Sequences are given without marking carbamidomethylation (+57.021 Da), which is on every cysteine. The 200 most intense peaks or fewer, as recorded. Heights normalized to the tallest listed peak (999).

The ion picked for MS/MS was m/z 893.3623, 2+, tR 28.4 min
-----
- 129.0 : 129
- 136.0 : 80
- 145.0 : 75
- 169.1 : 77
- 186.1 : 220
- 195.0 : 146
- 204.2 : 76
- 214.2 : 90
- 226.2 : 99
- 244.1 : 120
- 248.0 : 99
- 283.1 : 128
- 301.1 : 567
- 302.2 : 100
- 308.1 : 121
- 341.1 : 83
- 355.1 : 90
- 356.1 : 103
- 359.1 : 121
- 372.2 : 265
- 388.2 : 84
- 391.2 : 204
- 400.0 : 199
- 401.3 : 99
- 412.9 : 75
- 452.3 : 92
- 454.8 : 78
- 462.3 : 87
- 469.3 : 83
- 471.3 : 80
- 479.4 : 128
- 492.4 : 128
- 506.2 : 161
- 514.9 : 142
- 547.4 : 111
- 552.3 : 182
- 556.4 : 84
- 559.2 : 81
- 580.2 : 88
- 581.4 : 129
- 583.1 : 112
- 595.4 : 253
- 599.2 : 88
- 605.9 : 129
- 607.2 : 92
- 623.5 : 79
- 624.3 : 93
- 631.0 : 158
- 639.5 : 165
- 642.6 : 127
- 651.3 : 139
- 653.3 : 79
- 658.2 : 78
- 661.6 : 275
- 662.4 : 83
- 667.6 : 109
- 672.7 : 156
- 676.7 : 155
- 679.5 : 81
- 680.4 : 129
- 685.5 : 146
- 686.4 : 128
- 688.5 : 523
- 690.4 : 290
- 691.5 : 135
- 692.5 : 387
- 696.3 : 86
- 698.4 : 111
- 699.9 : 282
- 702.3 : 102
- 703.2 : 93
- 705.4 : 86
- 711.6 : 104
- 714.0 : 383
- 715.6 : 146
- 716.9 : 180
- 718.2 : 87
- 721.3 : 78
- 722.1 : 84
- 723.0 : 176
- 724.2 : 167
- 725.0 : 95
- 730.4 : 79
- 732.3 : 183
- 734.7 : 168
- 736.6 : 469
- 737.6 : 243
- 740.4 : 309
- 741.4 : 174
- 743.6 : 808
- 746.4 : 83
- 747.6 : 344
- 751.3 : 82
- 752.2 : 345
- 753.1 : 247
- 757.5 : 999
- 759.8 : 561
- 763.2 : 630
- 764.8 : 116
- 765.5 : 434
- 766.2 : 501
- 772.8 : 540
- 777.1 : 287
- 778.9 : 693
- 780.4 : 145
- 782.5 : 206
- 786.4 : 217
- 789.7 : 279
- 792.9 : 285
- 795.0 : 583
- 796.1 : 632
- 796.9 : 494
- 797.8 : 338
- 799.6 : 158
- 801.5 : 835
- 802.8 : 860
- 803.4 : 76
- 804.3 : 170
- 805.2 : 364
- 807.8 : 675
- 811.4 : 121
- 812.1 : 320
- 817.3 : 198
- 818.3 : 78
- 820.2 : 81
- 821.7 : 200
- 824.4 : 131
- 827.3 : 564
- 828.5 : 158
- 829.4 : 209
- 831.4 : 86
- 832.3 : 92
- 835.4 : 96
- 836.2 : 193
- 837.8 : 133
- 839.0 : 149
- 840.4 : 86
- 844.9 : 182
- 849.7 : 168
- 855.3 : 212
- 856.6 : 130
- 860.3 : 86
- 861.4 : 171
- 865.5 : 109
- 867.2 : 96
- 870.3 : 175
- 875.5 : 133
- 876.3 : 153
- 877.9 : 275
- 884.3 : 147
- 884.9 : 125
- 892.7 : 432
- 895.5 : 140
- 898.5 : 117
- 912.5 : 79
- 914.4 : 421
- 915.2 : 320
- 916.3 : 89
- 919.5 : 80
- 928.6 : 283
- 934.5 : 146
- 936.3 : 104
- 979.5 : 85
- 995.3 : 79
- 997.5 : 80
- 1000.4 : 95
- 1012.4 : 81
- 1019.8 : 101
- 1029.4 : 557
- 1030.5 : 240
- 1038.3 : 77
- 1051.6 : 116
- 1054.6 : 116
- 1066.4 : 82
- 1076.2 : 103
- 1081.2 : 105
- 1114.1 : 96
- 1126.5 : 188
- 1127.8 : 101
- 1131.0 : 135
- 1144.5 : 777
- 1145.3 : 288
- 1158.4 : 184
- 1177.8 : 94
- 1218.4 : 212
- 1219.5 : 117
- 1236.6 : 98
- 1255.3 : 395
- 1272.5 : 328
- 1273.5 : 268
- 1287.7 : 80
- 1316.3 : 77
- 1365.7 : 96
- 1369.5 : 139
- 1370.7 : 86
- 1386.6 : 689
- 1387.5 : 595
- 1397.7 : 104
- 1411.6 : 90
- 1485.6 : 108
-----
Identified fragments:
391.2  y3 +SER
506.2  y4 +D
653.3  y5 +F
740.4  y6 +S
827.3  y7 +S
914.4  y8 +S
1029.4  y9 +D
1144.5  y10 +D
1272.5  y11 +Q
1386.6  y12 +N
1485.6  y13 +V
743.6  y13^2
301.1  b3 +GEN
757.5  b7
1012.4  y9-NH3
1369.5  y12-NH3
169.1  b2-H2O
283.1  b3-H2O
624.3  b6-H2O
855.3  b8-NH3
372.2  a4
884.3  parent-H2O^2
741.4  y6 iso1
828.5  y7 iso1
1030.5  y9 iso1
1145.3  y10 iso1
1273.5  y11 iso1
1387.5  y12 iso1
Leading candidate: GENVNQDDSSSFDSER, probability 0.99
Calculated monoisotopic mass: 1784.7085 Da; Error: +0.8 ppm; Intensity explained: 23%; Bond coverage: 11 of 15; Organism: Arabidopsis thaliana; Order taken from the database: G1-N3, S14-R16

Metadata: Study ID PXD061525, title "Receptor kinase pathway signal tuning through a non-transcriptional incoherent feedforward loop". Organism(s): Arabidopsis thaliana. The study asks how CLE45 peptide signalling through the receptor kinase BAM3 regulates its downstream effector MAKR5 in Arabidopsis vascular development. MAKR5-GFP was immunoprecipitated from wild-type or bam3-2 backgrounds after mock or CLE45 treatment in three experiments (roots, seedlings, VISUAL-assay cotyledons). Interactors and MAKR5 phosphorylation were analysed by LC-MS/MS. Sample details: treatment: CLE45 peptide; material: roots; dose: 20 nM; time: 3 h treatment; extract: anti-GFP immunoprecipitate, gel lane 15-250 kDa. The peptides result from digestion with trypsin. The instrument used was Orbitrap Fusion. Expect fragment mass errors of up to 0.5 m/z.